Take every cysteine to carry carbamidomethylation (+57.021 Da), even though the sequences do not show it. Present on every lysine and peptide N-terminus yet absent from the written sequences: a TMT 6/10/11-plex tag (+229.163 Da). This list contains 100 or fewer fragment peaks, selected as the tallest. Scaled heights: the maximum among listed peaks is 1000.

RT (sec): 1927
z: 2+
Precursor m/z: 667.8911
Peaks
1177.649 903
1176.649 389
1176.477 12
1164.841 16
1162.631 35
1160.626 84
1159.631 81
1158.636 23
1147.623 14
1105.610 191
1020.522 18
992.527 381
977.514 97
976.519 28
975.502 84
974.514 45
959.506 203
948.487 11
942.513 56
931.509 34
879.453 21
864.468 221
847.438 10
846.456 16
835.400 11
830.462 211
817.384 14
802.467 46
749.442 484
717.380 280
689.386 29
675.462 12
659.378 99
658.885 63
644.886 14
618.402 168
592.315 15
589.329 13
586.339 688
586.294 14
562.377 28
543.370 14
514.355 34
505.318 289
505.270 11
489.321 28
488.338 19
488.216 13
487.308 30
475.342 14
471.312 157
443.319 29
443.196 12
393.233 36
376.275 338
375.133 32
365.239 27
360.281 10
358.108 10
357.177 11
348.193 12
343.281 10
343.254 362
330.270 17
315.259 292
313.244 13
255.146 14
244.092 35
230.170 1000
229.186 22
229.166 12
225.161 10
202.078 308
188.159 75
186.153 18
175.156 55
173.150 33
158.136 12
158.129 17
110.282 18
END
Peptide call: IQDMIEK
Confidence: 0.99
Modifications: only the fixed ones
Calculated mass: 1333.7681 Da
Bond coverage: 6 of 6
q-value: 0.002
Order not shown by the fragments: none
Fragment assignments:
whole tag 230.17
internal QD 244.09
a1 315.26
b1 343.25
internal QDM 375.13
y1 376.28
a2 443.32
b2 471.31
y2-H2O 487.31
internal QDMI 488.22
y2 505.32
b3 586.34
y3 618.40
parent-H2O(2+) 658.89
parent-NH3(2+) 659.38
a4 689.39
b4 717.38
y4 749.44
a5 802.47
b5 830.46
y5-H2O 846.46
y5-NH3 847.44
y5 864.47
a6 931.51
b6 959.51
y6-H2O 974.51
y6-NH3 975.50
y6 992.53

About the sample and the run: Sample species: Chryseobacterium sp. P567. The sample: strain: WX1; material: cells; time: 24 h; medium: doxycycline degradation medium. Protease: trypsin. Note that the data were acquired on Orbitrap Exploris 480 with HCD fragmentation.